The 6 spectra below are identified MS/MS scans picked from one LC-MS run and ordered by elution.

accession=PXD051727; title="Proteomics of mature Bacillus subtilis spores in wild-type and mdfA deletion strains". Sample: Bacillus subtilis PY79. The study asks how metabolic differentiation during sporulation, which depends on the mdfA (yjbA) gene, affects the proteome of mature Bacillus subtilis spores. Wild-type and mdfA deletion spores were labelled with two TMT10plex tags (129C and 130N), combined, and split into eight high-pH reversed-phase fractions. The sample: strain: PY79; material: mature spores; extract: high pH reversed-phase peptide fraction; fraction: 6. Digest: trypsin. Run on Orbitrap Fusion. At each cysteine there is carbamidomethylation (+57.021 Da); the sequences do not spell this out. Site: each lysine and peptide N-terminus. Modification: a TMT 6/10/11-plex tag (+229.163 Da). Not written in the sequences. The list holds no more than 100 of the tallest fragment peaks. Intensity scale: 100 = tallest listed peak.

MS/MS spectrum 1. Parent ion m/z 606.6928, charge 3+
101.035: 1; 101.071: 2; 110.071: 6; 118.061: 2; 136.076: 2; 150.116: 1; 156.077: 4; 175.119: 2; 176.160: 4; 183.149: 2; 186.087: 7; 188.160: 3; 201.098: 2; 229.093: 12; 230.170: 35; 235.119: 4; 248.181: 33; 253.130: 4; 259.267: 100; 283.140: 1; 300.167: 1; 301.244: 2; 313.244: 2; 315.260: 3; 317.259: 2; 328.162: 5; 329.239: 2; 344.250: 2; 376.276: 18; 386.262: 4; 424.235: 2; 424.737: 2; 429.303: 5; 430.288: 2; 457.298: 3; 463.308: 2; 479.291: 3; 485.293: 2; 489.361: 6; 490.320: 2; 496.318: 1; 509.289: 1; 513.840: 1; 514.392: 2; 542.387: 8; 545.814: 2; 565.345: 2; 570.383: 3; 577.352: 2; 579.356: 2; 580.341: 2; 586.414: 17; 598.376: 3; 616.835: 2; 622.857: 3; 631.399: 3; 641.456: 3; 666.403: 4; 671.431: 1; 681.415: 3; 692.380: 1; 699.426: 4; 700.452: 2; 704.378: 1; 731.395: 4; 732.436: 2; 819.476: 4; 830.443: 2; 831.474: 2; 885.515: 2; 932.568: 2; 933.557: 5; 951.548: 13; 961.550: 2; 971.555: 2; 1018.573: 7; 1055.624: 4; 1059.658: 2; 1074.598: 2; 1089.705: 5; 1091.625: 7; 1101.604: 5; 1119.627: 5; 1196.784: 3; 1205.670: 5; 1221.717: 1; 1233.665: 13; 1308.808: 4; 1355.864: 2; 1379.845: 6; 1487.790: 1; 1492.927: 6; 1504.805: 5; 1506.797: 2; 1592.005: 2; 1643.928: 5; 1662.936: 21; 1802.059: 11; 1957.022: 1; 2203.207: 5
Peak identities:
m/z 376.276: y1
m/z 489.361: y2
m/z 586.414: y3
m/z 700.452: y4
m/z 1221.717: y9
m/z 424.235: b5^2
m/z 509.289: b7^2
m/z 616.835: b9^2
m/z 579.356: b3-H2O
m/z 580.341: b3-NH3
m/z 830.443: b5-NH3
m/z 136.076: imm Y
m/z 230.170: cleaved tag
m/z 424.737: b5^2 13C
Candidates, best first:
1. RPNYSLGTNPIK, probability 90%
PTMs: only the fixed ones; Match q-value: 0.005; Source protein: Two-component system WalR/WalK regulatory protein YycH (yycH, Q794W0); Residues whose order the peaks leave open: R1-N3, Y4-S5, L6-G7

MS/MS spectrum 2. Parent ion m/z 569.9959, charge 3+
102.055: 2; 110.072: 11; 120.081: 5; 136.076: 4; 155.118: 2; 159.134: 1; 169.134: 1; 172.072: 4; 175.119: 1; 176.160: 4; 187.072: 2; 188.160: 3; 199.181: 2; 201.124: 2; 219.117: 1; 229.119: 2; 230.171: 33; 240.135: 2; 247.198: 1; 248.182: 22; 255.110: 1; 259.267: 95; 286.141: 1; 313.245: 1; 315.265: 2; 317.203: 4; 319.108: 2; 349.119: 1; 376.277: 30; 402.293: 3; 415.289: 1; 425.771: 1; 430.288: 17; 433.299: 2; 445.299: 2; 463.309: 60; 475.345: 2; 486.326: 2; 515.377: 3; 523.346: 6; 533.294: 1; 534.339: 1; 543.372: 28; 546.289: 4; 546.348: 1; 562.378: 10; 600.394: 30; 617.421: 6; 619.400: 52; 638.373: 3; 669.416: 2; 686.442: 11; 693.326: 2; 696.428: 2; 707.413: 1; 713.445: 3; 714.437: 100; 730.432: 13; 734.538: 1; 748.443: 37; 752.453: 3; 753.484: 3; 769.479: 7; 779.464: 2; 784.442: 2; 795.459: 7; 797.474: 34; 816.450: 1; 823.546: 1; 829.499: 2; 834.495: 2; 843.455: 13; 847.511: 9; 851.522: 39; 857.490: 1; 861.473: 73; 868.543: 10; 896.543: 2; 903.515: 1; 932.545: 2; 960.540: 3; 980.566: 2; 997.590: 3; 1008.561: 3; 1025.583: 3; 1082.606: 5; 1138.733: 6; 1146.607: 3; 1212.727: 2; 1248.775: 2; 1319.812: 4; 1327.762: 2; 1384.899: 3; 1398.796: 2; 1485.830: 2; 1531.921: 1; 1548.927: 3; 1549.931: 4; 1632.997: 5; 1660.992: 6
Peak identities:
m/z 376.277: y1
m/z 463.309: y2
m/z 562.378: y3
m/z 619.400: y4
m/z 748.443: y5
m/z 847.511: y6
m/z 317.203: b1
m/z 430.288: b2
m/z 543.372: b3
m/z 600.394: b4
m/z 714.437: b5
m/z 861.473: b6
m/z 960.540: b7
m/z 1146.607: b9
m/z 445.299: y2-H2O
m/z 730.432: y5-H2O
m/z 829.499: y6-H2O
m/z 546.289: y8-NH3^2
m/z 696.428: b5-H2O
m/z 797.474: b6-CH4SO
m/z 843.455: b6-H2O
m/z 896.543: b7-CH4SO
m/z 1025.583: b8-CH4SO
m/z 1082.606: b9-CH4SO
m/z 402.293: a2
m/z 515.377: a3
m/z 686.442: a5
m/z 932.545: a7
m/z 172.072: int(GN)
m/z 187.072: int(EG)
m/z 201.124: int(VE-CO)
m/z 229.119: int(VE)
m/z 286.141: int(VEG)
m/z 319.108: int(GNM[Oxidation])
m/z 102.055: imm E
m/z 230.171: cleaved tag
Candidates, best first:
1. SLLGNM[Oxidation]VEGVSK, probability 99%
PTMs: oxidation on M6; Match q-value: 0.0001; Source protein: Large ribosomal subunit protein uL6 (rplF, P46898); Residues whose order the peaks leave open: none

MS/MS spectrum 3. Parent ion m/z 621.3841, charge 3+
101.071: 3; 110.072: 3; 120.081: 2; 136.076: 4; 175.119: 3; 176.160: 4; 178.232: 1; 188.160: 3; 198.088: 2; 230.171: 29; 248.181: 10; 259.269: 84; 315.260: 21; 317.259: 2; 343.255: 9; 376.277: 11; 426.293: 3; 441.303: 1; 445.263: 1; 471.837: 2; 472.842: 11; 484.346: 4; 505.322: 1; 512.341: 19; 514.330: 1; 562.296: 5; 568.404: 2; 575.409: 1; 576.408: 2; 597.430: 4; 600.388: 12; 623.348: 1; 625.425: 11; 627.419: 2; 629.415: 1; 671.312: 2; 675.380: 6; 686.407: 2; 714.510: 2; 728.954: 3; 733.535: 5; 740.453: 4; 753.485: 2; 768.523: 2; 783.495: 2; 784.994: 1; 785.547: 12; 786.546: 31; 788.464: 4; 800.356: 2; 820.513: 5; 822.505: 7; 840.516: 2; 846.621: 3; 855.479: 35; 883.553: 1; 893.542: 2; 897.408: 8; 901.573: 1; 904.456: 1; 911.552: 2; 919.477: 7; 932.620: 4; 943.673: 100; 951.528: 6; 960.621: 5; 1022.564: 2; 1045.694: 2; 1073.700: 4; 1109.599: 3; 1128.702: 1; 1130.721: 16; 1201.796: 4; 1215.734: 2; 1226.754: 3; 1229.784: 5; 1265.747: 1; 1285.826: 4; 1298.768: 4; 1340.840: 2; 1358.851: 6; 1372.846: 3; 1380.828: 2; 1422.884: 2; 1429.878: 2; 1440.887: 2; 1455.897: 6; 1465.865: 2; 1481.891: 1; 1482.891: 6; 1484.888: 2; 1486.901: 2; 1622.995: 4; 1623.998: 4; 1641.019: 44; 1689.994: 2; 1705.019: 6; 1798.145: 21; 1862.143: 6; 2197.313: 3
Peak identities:
m/z 376.277: y1
m/z 733.535: y2
m/z 846.621: y3
m/z 943.673: y4
m/z 1285.826: y7
m/z 343.255: b1
m/z 919.477: b6
m/z 1455.897: y9-CH4SO
m/z 426.293: b2-CH4SO
m/z 740.453: b5-CH4SO
m/z 855.479: b6-CH4SO
m/z 1422.884: b9-CH4SO
m/z 315.260: a1
m/z 1862.143: parent
m/z 568.404: int(PLK)
m/z 230.171: cleaved tag
Candidates, best first:
1. IM[Oxidation]SLNDPLKK, probability 99%
PTMs: oxidation on M2; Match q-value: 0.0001; Source protein: Tryptophan--tRNA ligase (trpS, P21656); Residues whose order the peaks leave open: M2-S3, L4-D6

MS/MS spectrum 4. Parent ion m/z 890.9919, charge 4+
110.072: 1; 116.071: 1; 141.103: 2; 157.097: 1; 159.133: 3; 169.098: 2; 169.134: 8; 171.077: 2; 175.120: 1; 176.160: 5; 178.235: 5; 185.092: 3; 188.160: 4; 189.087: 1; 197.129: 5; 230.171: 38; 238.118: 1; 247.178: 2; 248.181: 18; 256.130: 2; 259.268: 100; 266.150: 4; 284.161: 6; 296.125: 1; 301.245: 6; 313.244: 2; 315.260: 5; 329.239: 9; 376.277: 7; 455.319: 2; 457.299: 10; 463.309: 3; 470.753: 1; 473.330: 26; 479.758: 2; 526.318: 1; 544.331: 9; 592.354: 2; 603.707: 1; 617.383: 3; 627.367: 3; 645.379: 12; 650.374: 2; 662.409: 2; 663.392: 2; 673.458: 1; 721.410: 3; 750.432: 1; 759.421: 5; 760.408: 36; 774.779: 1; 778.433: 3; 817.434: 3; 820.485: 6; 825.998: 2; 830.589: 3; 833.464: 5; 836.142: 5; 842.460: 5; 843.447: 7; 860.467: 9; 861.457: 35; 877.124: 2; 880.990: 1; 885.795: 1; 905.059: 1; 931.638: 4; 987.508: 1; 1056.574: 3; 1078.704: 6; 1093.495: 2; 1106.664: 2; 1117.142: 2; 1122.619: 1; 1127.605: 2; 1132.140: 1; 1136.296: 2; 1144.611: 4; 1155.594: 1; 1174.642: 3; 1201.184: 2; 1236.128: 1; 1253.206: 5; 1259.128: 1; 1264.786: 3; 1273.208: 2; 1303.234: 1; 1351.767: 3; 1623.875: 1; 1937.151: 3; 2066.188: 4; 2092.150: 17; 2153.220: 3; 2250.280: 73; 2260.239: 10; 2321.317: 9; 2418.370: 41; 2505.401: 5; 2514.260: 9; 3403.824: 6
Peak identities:
m/z 376.277: y1
m/z 473.330: y2
m/z 830.589: y3
m/z 931.638: y4
m/z 1078.704: y5
m/z 1264.786: y6
m/z 1937.151: y10
m/z 2066.188: y11
m/z 2153.220: y12
m/z 2250.280: y13
m/z 2321.317: y14
m/z 2418.370: y15
m/z 2505.401: y16
m/z 1253.206: y16^2
m/z 329.239: b1
m/z 457.299: b2
m/z 544.331: b3
m/z 645.379: b4
m/z 759.421: b5
m/z 860.467: b6
m/z 455.319: y2-H2O
m/z 1201.184: y15-NH3^2
m/z 526.318: b3-H2O
m/z 627.367: b4-H2O
m/z 842.460: b6-H2O
m/z 843.447: b6-NH3
m/z 301.245: a1
m/z 617.383: a4
m/z 238.118: int(SPA-H2O)
m/z 256.130: int(SPA)
m/z 266.150: int(PAP)
m/z 284.161: int(PVS)
m/z 230.171: cleaved tag
Candidates, best first:
1. VQSTNTPVSPAPSEEKGEWFTKPK, probability 90%
PTMs: only the fixed ones; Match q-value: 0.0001; Source protein: Ribonuclease R (rnr, O32231); Residues whose order the peaks leave open: P7-V8, E15-E18

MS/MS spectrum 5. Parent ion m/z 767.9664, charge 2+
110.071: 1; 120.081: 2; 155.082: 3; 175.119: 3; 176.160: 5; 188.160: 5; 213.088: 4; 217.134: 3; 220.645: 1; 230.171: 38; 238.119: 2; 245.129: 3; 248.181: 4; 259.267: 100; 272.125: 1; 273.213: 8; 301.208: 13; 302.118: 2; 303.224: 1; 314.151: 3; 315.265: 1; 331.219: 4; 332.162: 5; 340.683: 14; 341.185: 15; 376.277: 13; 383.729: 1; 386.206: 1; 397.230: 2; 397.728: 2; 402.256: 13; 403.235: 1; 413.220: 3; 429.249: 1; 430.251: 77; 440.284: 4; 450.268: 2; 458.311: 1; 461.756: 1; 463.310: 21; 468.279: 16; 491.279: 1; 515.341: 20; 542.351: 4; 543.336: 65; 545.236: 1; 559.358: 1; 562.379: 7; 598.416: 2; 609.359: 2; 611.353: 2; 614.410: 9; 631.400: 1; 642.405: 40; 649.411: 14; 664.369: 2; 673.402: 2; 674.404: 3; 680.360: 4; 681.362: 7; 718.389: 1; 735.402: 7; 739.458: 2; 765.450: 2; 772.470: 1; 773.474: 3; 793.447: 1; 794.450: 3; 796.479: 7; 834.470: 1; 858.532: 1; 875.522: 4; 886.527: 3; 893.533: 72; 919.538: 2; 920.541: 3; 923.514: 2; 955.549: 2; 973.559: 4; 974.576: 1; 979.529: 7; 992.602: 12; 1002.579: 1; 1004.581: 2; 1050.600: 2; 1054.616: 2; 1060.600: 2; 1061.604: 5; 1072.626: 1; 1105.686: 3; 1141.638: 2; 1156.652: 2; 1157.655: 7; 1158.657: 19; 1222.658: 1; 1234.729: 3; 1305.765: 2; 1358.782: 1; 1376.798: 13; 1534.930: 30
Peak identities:
m/z 376.277: y1
m/z 463.310: y2
m/z 562.379: y3
m/z 649.411: y4
m/z 796.479: y5
m/z 893.533: y6
m/z 992.602: y7
m/z 1105.686: y8
m/z 1234.729: y9
m/z 301.208: b1
m/z 430.251: b2
m/z 543.336: b3
m/z 642.405: b4
m/z 739.458: b5
m/z 886.527: b6
m/z 973.559: b7
m/z 1072.626: b8
m/z 631.400: y4-H2O
m/z 875.522: y6-H2O
m/z 609.359: y9-NH3^2
m/z 955.549: b7-H2O
m/z 1054.616: b8-H2O
m/z 273.213: a1
m/z 402.256: a2
m/z 515.341: a3
m/z 614.410: a4
m/z 858.532: a6
m/z 1534.930: parent
m/z 217.134: int(PF-CO)
m/z 245.129: int(PF)
m/z 314.151: int(PFS-H2O)
m/z 332.162: int(PFS)
m/z 120.081: imm F
m/z 230.171: cleaved tag
Candidates, best first:
1. AEIVPFSVSK, probability 99%
PTMs: only the fixed ones; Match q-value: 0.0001; Source protein: UDP-N-acetylmuramoylalanine--D-glutamate ligase (murD, Q03522); Residues whose order the peaks leave open: none
Likely co-fragmented peptide: THPDLQGVPGM[Oxidation]FVNTVALR/3 at m/z 766.41, with y1 175.119, y4 458.311, b2 468.279, y5 559.358, y6 673.402, b4 680.360, y7 772.470, b5 793.447, y8 919.538

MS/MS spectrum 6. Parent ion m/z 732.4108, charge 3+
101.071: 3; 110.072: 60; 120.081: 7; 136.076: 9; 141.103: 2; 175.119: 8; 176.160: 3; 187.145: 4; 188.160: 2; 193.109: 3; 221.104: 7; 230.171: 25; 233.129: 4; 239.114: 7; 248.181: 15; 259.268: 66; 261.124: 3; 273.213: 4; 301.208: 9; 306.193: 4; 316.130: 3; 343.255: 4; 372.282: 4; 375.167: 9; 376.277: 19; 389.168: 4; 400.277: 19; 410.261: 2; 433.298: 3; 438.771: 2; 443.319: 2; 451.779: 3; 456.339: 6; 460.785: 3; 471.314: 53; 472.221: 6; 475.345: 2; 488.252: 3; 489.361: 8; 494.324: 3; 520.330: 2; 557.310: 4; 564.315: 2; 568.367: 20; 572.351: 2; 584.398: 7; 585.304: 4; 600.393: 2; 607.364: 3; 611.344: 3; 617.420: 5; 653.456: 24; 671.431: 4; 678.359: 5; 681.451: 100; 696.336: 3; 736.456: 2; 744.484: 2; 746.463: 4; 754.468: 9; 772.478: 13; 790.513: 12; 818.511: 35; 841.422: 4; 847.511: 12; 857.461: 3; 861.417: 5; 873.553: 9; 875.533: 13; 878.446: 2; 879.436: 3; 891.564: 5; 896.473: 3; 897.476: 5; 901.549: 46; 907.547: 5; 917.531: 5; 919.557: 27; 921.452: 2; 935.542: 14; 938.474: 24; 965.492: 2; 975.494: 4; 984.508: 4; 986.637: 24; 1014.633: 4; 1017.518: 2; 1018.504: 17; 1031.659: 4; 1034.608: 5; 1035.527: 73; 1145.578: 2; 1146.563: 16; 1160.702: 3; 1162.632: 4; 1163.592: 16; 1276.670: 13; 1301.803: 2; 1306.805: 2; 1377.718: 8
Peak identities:
m/z 175.119: y1
m/z 564.315: y4
m/z 678.359: y5
m/z 841.422: y6
m/z 938.474: y7
m/z 1035.527: y8
m/z 1163.592: y9
m/z 1276.670: y10
m/z 1377.718: y11
m/z 301.208: b1
m/z 400.277: b2
m/z 471.314: b3
m/z 568.367: b4
m/z 681.451: b5
m/z 818.511: b6
m/z 919.557: b7
m/z 1160.702: b9
m/z 921.452: y7-NH3
m/z 1017.518: y8-H2O
m/z 1018.504: y8-NH3
m/z 1145.578: y9-H2O
m/z 1146.563: y9-NH3
m/z 901.549: b7-H2O
m/z 1014.633: b8-H2O
m/z 273.213: a1
m/z 372.282: a2
m/z 443.319: a3
m/z 653.456: a5
m/z 790.513: a6
m/z 891.564: a7
m/z 221.104: int(HT-H2O)
m/z 233.129: int(PY-CO)
m/z 239.114: int(HT)
m/z 261.124: int(PY)
m/z 375.167: int(PYN)
m/z 472.221: int(PPYN)
m/z 488.252: int(PYNL)
m/z 585.304: int(PPYNL)
m/z 101.071: imm Q
m/z 110.072: imm H
m/z 120.081: imm F
m/z 136.076: imm Y
m/z 230.171: cleaved tag
Candidates, best first:
1. AVAPLHTIQPPYNLFER, probability 99%
PTMs: only the fixed ones; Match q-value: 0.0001; Source protein: Aldo-keto reductase YhdN (yhdN, P80874); Residues whose order the peaks leave open: L14-E16